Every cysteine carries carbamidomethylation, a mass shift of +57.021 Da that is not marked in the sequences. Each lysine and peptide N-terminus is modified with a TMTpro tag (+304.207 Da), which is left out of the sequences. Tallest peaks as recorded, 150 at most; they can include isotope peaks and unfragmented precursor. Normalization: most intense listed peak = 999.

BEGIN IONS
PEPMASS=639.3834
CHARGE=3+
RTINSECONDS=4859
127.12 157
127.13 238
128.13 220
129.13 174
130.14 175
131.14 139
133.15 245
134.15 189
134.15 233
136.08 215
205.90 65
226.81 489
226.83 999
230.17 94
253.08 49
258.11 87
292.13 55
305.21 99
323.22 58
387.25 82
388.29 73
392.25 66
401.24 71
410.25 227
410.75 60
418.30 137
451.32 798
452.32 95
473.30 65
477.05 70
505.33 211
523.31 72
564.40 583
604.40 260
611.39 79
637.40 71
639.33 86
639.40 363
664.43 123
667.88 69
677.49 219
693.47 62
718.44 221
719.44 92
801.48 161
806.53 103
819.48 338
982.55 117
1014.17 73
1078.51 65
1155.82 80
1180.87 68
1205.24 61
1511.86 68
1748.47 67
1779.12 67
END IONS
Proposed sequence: SLVNTYQEILK
Conf.: firm
Other candidates: none found
Modified residues: only the fixed ones; Formula: C75[13C]14H148N16[15N]4O25; Calculated monoisotopic mass: 1915.1276 Da; Mass error: +0.4 ppm; Intensity explained: 55%
Peak identities: reporter 127.12; reporter 127.13; reporter 128.13; reporter 129.13; reporter 130.14; reporter 131.14; reporter 133.15; reporter 134.15; reporter 134.15; imm Y 136.08; internal QE 258.11; internal YQ 292.13; tag ion 305.21; b1 392.25; y1 451.32; y1 13C 452.32; b2 505.33; y2 564.40; y3 677.49; b4 718.44; b4 13C 719.44; b5-H2O 801.48; y4 806.53; b5 819.48; b6 982.55

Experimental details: Proteolytic enzyme: trypsin. The instrument used was Orbitrap Fusion Lumos.